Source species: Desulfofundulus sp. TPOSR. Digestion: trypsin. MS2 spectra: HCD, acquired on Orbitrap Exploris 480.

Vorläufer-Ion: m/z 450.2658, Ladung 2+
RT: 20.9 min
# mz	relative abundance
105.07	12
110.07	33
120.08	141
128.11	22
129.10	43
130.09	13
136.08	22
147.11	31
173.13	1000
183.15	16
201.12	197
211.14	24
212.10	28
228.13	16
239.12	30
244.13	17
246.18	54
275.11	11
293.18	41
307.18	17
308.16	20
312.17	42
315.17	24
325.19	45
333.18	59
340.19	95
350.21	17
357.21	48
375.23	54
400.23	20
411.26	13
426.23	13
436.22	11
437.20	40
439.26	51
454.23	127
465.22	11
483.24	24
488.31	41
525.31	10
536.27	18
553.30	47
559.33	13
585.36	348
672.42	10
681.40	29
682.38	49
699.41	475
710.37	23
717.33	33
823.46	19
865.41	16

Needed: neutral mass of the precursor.
Mass (neutral) 898.517 Da, computed as (m/z − 1.00728) × 2.

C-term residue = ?
Lysine, K.

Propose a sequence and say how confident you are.
SINPLEVK
Confidence in the match: secure

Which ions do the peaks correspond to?
a2 173.13 | y6 699.41 | y5 585.36 | b2 201.12 | int NPLE 454.23 | int PLE 340.19 | y2 246.18 | y3 375.23 | int PLEV 439.26 | y6-NH3 682.38 | y3-H2O 357.21 | int INP 325.19 | y1-H2O 129.10 | y4 488.31 | y5^2 293.18 | y1 147.11 | y6-H2O 681.40 | int NP 212.10 | int PL 211.14 | b3 315.17 | y6^2 350.21 | int IN 228.13 | int PL-CO 183.15 | y1-NH3 130.09 | b5 525.31

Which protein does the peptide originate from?
NADPH-dependent 2,4-dienoyl-CoA reductase, sulfur reductase (SAMN02745219_03268, A0A1M6LXL7, Desulfofundulus thermosubterraneus), residues 465 to 472.

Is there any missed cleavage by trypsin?
Zero missed sites.

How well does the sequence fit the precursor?
Using the theoretical m/z of 450.2635, one obtains an error of +5.2 ppm.